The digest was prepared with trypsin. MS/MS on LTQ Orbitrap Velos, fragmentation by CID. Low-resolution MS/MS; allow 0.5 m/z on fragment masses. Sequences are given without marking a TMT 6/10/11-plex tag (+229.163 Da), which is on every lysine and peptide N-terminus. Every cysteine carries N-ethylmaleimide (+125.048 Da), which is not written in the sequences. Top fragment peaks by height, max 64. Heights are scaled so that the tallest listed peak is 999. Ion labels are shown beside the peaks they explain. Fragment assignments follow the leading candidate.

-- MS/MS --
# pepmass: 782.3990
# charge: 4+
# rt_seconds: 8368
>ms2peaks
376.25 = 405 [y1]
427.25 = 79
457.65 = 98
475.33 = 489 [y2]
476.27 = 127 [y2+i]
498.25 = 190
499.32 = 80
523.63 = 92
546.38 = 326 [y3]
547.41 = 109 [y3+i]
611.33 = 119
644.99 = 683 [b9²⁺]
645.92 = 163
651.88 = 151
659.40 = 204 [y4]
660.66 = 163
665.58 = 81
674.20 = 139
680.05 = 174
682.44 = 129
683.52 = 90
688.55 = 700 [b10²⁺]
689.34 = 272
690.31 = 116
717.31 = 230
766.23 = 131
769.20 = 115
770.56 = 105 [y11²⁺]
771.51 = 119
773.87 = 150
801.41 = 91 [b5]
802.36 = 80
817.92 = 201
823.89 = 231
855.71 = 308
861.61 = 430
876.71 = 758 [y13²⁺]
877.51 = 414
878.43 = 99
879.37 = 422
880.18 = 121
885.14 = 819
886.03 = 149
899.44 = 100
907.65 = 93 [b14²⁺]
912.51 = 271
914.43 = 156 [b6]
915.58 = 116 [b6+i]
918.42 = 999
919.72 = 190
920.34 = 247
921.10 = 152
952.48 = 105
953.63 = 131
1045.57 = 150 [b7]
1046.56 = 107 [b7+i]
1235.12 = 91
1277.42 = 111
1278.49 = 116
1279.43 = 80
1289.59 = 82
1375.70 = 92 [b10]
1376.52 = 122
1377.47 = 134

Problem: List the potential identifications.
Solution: NLMNVLMNESPDPEPDCDVLAVK
ID confidence: very high

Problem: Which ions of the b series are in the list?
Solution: b5, b6, b7, b9, b10 and b14.